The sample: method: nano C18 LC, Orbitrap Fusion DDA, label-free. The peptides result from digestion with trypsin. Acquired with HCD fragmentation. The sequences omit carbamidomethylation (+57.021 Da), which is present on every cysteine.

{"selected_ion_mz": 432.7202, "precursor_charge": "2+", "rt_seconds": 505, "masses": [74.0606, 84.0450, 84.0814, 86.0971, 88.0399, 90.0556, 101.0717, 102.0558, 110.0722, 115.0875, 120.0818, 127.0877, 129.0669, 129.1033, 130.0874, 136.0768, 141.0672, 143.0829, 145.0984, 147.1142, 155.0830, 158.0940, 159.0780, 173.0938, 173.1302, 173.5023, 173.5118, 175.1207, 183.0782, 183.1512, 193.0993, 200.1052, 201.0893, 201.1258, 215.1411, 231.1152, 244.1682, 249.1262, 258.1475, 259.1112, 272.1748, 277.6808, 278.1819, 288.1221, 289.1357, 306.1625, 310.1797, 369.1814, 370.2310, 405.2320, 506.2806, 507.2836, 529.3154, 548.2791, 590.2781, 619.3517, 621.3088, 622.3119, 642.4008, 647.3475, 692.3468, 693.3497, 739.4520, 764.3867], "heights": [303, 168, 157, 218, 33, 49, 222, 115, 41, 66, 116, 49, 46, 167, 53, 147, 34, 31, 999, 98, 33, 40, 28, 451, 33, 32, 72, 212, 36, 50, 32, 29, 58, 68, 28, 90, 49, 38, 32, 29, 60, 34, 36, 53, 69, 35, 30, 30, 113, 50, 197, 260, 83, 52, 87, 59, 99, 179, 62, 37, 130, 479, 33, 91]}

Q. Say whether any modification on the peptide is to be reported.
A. None.

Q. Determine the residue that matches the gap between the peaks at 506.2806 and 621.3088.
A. Taking the difference yields 115.0282, in agreement with aspartate (D), residue mass 115.0269.

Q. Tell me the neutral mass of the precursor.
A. Taking the proton mass 1.00728 off the m/z and then multiplying by 2 gives 863.426 Da.

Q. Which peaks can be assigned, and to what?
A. 74.0606 -> a1, 88.0399 -> Imm-D, 145.0984 -> a2, 155.0830 -> b2-H2O, 158.0940 -> y1-NH3, 173.0938 -> b2, 175.1207 -> y1, 288.1221 -> int(ADT), 289.1357 -> y2-NH3, 306.1625 -> y2, 405.2320 -> y3, 506.2806 -> y4, 621.3088 -> y5, 692.3468 -> y6

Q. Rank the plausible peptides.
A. TAADTVMR [0.99]